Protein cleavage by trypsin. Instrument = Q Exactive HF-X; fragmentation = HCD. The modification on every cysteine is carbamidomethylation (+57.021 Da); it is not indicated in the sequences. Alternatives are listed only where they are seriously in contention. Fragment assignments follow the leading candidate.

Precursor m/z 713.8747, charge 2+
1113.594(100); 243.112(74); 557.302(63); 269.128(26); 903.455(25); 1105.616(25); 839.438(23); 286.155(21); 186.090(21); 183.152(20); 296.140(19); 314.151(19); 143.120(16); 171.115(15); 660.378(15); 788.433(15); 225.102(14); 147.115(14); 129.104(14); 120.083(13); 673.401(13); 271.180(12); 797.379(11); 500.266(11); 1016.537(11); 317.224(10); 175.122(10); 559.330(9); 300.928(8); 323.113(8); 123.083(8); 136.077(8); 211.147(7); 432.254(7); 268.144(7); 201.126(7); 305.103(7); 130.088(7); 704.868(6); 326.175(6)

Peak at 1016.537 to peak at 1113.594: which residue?
The interval measures 97.057 and matches proline (P), residue mass 97.053.

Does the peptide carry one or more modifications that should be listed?
Yes, this peptide carries deamidation on N12.

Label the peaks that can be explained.
y1 +K (147.115) | y3 +GI (317.224) | y4 +N(+0.98) (432.254) | y7 +GAI (673.401) | y8 +D (788.433) | y9 +D (903.455) | y10 +I (1016.537) | y11 +P (1113.594) | y11²⁺ (557.302) | b2 +AN (186.090) | b3 +G (243.112) | b4 +A (314.151) | y1-H2O (129.104) | y1-NH3 (130.088) | b3-H2O (225.102) | b4-H2O (296.140) | a4 (286.155) | parent-H2O²⁺ (704.868) | GI-CO internal (143.120) | GI internal (171.115) | PI-CO internal (183.152) | PI internal (211.147) | PID internal (326.175)

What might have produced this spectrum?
{"ANGAPIDDGAIN(+0.98)GIK": "98%"}

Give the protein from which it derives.
PTS mannose transporter subunit IID (levG, A0A1D2KE59, Brochothrix thermosphacta), residues 93 to 107.